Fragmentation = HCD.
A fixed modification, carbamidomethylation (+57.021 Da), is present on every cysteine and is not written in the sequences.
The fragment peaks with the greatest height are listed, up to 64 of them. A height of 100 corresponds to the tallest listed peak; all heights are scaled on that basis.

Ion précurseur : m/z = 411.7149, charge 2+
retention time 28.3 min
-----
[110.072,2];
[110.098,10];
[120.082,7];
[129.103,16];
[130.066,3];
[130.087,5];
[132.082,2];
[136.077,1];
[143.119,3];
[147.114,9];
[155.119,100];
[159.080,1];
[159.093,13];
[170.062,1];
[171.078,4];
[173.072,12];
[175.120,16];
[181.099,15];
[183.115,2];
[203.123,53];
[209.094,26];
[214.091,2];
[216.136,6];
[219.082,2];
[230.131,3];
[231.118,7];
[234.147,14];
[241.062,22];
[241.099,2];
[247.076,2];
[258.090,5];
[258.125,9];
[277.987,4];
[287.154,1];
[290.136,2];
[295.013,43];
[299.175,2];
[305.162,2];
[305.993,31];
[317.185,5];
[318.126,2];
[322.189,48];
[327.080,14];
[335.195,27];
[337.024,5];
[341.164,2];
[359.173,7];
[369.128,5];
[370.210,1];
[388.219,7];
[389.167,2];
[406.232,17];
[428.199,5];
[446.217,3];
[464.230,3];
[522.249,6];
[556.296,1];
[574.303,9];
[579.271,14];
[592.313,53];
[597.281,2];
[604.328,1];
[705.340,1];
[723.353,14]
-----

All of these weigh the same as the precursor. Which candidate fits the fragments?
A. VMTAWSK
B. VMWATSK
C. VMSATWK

Answer: B

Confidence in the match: high, 99%
Peak annotations: 147.114 = y1 +K | 234.147 = y2 +S | 335.195 = y3 +T | 406.232 = y4 +A | 592.313 = y5 +W | 723.353 = y6 +M | 231.118 = b2 +VM | 129.103 = y1-H2O | 130.087 = y1-NH3 | 216.136 = y2-H2O | 317.185 = y3-H2O | 388.219 = y4-H2O | 574.303 = y5-H2O | 705.340 = y6-H2O | 203.123 = a2 | 341.164 = internal WAT-H2O | 359.173 = internal WAT | 389.167 = internal MWA | 159.093 = immonium W